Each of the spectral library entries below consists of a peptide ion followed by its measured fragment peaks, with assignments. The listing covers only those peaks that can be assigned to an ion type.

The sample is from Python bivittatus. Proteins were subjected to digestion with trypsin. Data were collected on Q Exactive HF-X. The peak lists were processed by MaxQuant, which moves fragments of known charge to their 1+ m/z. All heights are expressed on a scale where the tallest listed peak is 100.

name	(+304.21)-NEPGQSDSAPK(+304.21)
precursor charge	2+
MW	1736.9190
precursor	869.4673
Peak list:
* 305.214(10) = tag ion
* 419.257(21) = b1
* 451.320(8) = y1
* 520.305(17) = a2
* 548.301(57) = b2
* 548.373(100) = y2
* 619.410(9) = y3
* 702.374(4) = b4
* 706.441(25) = y4
* 802.436(4) = a5
* 821.469(7) = y5
* 830.432(15) = b5
* 1032.491(25) = b7
* 1101.505(5) = b8-H2O
* 1119.523(14) = b8
* 1173.540(8) = b9-NH3
* 1190.552(23) = b9
* 1190.636(5) = y9
Conf.: high

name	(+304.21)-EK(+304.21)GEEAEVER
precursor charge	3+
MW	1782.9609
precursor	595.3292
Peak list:
* 175.119(26) = y1
* 305.214(4) = tag ion
* 403.230(8) = y3
* 434.257(6) = b1
* 603.310(9) = y5
* 732.352(6) = y6
* 805.428(4) = b9^2+
* 918.417(6) = y8
* 1052.622(4) = b4
* 1181.665(8) = b5
* 1252.702(8) = b6
* 1350.718(6) = y9
* 1381.744(21) = b7
* 1783.966(100) = precursor
Conf.: high

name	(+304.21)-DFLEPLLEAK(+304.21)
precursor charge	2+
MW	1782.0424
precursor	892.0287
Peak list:
* 120.081(21) = imm. F
* 183.150(8) = int. PL-CO
* 211.145(7) = int. PL
* 305.215(34) = tag ion
* 420.242(44) = b1
* 451.320(77) = y1
* 522.357(37) = y2
* 567.310(25) = b2
* 651.400(28) = y3
* 680.394(35) = b3
* 764.483(19) = y4
* 781.442(17) = a4
* 809.437(100) = b4
* 974.621(37) = y6
* 1019.575(25) = b6
* 1103.662(13) = y7
* 1132.657(9) = b7
* 1261.699(19) = b8
Conf.: high